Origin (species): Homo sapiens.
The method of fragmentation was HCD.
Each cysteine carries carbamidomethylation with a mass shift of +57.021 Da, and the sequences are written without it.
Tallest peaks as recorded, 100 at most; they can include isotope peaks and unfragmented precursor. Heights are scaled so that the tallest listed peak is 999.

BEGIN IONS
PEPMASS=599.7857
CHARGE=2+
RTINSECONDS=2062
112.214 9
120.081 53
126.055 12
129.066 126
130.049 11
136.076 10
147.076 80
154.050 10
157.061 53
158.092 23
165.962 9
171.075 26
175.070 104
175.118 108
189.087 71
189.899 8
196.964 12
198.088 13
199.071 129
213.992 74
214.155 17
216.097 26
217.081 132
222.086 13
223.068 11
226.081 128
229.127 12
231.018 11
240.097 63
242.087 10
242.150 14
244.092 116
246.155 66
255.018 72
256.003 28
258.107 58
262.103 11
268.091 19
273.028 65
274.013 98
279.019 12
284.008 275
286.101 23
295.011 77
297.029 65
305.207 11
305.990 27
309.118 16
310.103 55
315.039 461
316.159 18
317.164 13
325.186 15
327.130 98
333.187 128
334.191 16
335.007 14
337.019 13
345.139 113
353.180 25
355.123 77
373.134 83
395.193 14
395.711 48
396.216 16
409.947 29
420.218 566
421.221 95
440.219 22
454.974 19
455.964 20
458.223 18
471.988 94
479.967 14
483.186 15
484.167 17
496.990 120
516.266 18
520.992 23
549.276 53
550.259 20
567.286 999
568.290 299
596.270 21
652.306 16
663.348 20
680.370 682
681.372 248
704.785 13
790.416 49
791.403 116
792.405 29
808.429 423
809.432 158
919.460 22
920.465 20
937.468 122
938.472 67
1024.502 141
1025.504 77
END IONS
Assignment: SSSEQLFSSAR
Confidence: confident, 99%
Molecular formula: C49H79N15O20; Precursor mass error: -4.8 ppm; Matched intensity: 71%; Bond coverage: 9 of 10; Protein: Cell division cycle-associated 7-like protein (CDCA7L, Q96GN5); Position in protein: 161-171; Neutral mass: 1197.557 Da; Order not fixed by the main ion series: none
Ion assignments: y1+ 175.118 | y2+ 246.155 | y3+ 333.187 | y4+ 420.218 | y5+ 567.286 | y6+ 680.370 | y7+ 808.429 | y8+ 937.468 | y9+ 1024.502 | b2+ 175.070 | b3+ 262.103 | y1-NH3+ 158.092 | y2-NH3+ 229.127 | y3-NH3+ 316.159 | y5-H2O+ 549.276 | y5-NH3+ 550.259 | y6-NH3+ 663.348 | y7-H2O+ 790.416 | y7-NH3+ 791.403 | y7-H2O++ 395.711 | y8-H2O+ 919.460 | b2-H2O+ 157.061 | b3-H2O+ 244.092 | b4-H2O+ 373.134 | a2+ 147.076 | internal SE-CO 189.087 | internal SE-H2O 199.071 | internal QL-CO 214.155 | internal SE 217.081 | internal EQ-H2O 240.097 | internal QL 242.150 | internal EQ 258.107 | internal SEQ-H2O 327.130 | internal SEQ 345.139 | internal SEQL 458.223 | imm(F) 120.081 | y3+ 13C 334.191 | y7-H2O++ 13C 396.216 | y4+ 13C 421.221 | y5+ 13C 568.290 | y6+ 13C 681.372 | y7-NH3+ 13C 792.405 | y7+ 13C 809.432 | y8-H2O+ 13C 920.465 | y8+ 13C 938.472 | y9+ 13C 1025.504